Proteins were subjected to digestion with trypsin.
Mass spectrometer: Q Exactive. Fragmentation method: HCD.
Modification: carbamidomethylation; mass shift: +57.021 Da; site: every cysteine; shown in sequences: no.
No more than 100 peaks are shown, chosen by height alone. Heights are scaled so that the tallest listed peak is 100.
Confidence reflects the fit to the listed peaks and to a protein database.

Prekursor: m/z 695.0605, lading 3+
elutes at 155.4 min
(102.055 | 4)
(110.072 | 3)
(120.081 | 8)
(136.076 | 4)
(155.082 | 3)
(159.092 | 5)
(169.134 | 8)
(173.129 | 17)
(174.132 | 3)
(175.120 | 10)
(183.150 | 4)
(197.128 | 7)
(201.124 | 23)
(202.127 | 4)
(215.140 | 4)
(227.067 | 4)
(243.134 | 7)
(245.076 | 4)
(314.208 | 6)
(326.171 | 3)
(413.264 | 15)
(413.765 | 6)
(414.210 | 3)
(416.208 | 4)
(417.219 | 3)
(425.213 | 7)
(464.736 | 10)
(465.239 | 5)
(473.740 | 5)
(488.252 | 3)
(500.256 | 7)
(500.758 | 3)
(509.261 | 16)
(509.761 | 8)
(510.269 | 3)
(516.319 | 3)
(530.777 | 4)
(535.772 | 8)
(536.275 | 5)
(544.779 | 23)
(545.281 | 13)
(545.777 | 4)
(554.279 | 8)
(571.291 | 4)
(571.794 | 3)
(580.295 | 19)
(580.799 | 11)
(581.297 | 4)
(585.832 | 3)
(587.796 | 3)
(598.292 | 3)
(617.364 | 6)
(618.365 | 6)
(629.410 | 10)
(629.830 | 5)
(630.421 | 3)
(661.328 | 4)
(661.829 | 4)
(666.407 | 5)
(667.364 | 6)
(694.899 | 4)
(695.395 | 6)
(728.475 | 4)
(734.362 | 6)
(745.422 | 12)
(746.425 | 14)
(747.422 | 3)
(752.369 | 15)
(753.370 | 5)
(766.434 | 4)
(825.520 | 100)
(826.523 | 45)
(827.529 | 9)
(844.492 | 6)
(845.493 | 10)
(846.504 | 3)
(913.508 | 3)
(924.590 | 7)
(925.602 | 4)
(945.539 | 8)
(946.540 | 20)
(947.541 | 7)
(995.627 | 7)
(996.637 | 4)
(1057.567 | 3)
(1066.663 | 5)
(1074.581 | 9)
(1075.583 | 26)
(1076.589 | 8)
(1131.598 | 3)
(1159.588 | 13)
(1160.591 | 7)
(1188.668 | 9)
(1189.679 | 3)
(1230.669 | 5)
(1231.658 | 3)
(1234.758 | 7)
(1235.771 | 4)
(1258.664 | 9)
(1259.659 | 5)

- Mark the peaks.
  175.120 is y(1), 516.319 is y(4), 629.410 is y(5), 728.475 is y(6), 825.520 is y(7), 413.264 is y(7)(2+), 924.590 is y(8), 995.627 is y(9), 1066.663 is y(10), 1234.758 is y(12), 666.407 is y(13)(2+), 414.210 is b(4), 598.292 is b(6), 752.369 is b(8), 425.213 is b(9)(2+), 473.740 is b(10)(2+), 509.261 is b(11)(2+), 544.779 is b(12)(2+), 1159.588 is b(13), 580.295 is b(13)(2+), 1258.664 is b(14), 629.830 is b(14)(2+), 734.362 is b(8)-H2O, 416.208 is b(9)-H2O(2+), 464.736 is b(10)-H2O(2+), 500.256 is b(11)-H2O(2+), 535.772 is b(12)-H2O(2+), 571.291 is b(13)-H2O(2+), 102.055 is a(1), 1131.598 is a(13), 1230.669 is a(14), 155.082 is int PG, 169.134 is int VP-CO, 197.128 is int VP, 215.140 is int IE-CO, 243.134 is int IE, 413.765 is y(7)(2+)+i, 465.239 is b(10)-H2O(2+)+i, 500.758 is b(11)-H2O(2+)+i, 509.761 is b(11)(2+)+i, 536.275 is b(12)-H2O(2+)+i, 545.281 is b(12)(2+)+i, 571.794 is b(13)-H2O(2+)+i, 580.799 is b(13)(2+)+i, 581.297 is b(13)(2+)+2i, 753.370 is b(8)+i, 826.523 is y(7)+i, 827.529 is y(7)+2i, 996.637 is y(9)+i, 1160.591 is b(13)+i, 1235.771 is y(12)+i, 1259.659 is b(14)+i

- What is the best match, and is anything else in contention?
  EAGRPSPGPPAAAVPVIELVR (almost certain)